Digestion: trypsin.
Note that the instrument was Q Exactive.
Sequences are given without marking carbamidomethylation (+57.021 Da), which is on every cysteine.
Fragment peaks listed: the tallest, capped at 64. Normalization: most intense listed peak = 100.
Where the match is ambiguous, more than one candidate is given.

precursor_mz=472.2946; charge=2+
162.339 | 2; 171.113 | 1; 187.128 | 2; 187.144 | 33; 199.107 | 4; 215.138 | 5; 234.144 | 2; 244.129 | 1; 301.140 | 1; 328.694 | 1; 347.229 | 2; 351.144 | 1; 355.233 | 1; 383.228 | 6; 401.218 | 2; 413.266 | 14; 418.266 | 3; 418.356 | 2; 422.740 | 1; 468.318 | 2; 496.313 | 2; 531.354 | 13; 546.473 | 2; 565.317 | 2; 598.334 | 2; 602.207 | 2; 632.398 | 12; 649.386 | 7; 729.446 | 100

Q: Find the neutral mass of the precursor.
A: Using (m/z − 1.00728) × 2, the mass is 942.575 Da.

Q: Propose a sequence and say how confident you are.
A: TLPTIALSK
Confidence: very strong, 99%

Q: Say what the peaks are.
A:
234.144 y2
347.229 y3
418.266 y4
531.354 y5
632.398 y6
729.446 y7
215.138 b2
187.144 a2
171.113 internal-PT-CO
199.107 internal-PT
383.228 internal-PTIA
496.313 internal-PTIAL

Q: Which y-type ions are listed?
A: y2, y3, y4, y5, y6 and y7.

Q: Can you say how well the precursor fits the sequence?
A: That is an error of -0.4 ppm, since the calculated m/z is 472.2948.

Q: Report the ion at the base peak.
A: m/z 729.446 is y7: the last 7 residues (PTIALSK), charge 1+.